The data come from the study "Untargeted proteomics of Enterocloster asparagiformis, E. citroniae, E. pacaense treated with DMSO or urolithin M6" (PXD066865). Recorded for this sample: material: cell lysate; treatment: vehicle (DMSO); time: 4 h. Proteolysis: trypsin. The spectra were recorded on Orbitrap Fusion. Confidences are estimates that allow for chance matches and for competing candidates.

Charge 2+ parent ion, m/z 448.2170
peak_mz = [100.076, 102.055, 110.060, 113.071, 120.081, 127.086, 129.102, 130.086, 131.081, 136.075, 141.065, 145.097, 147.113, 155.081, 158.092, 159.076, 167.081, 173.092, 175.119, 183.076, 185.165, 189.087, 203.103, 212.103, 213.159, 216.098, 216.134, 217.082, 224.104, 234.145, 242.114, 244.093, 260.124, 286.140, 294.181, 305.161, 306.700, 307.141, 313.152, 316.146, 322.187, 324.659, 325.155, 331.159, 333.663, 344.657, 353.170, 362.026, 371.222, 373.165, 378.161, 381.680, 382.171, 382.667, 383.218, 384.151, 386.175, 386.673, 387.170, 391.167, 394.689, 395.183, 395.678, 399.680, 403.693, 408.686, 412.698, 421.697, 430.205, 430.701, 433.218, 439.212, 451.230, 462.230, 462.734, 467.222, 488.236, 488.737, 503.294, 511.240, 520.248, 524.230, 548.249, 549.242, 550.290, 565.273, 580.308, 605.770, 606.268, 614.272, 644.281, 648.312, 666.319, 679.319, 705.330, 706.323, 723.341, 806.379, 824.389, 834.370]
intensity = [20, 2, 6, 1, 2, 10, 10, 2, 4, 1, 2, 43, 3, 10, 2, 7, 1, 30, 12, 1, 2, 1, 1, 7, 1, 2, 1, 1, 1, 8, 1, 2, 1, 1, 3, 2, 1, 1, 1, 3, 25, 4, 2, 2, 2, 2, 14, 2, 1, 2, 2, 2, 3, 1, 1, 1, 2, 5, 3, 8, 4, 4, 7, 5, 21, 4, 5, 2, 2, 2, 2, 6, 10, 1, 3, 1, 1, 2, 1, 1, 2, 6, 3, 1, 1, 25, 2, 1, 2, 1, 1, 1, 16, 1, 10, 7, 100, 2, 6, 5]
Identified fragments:
175.119 → y1
322.187 → y2
451.230 → y3
565.273 → y4
666.319 → y5
333.663 → y5(2+)
723.341 → y6
824.389 → y7
412.698 → y7(2+)
173.092 → b2
331.159 → b4
158.092 → y1-NH3
305.161 → y2-NH3
433.218 → y3-H2O
548.249 → y4-NH3
648.312 → y5-H2O
324.659 → y5-H2O(2+)
705.330 → y6-H2O
353.170 → y6-H2O(2+)
806.379 → y7-H2O
403.693 → y7-H2O(2+)
155.081 → b2-H2O
212.103 → b3-H2O
313.152 → b4-H2O
145.097 → a2
439.212 → precursor-H2O(2+)
131.081 → TG-CO internal
141.065 → TG-H2O internal
159.076 → TG internal
216.098 → TN internal
242.114 → TGT-H2O internal
244.093 → NE internal
260.124 → TGT internal
102.055 → imm E
120.081 → imm F
Candidate: ATGTNEFR - 0.99
Chemical formula: C37H58N12O14; Calculated monoisotopic mass: 894.4195 Da; Mass error: -0.1 ppm; Matched intensity: 67%; Bond coverage: 7 of 7; Organism: Enterocloster hominis; Measured neutral mass: 894.419 Da; Order not shown by the fragments: none